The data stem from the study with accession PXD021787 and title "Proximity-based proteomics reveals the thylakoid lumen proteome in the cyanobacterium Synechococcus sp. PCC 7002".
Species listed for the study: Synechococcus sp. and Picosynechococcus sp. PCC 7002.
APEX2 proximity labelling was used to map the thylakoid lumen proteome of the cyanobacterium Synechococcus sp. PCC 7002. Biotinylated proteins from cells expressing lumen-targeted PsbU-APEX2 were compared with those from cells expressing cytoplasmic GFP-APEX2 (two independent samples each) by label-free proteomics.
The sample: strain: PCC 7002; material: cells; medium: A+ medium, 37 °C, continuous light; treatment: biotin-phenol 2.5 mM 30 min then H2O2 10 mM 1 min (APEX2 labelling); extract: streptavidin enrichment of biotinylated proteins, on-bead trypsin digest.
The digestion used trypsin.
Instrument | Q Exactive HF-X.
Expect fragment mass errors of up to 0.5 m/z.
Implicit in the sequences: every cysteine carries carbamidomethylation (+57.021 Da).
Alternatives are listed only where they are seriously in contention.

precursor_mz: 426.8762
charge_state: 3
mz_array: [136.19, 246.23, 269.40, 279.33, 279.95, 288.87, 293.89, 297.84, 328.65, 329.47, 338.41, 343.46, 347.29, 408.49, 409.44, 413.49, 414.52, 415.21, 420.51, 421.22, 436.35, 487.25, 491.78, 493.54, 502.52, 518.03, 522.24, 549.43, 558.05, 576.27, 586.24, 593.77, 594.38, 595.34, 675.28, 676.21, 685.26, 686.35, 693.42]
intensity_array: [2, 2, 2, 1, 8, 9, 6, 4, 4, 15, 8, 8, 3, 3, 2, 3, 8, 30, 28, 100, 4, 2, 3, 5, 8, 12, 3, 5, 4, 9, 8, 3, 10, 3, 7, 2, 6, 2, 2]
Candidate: YDHVAVGTGTMK
Confidence: 99%
Calculated mass: 1277.6074 Da
Share of listed intensity explained: 49%
Protein match: Geranylgeranyl reductase (chlP, A0ABT6EWQ9)
Observed mass: 1277.607 Da
Residues whose order the peaks leave open: Y1-A5, G7-T8, G9-K12
Peak identities: prec-18^3+ 421.22, y6 594.38, y6-18^2+ 288.87, y6-18 576.27, b5 586.24, b6^2+ 343.46, b6 685.26, y4 436.35, y6^2+ 297.84, y7^2+ 347.29, y6 isotope 595.34, y7 693.42, b6 isotope 686.35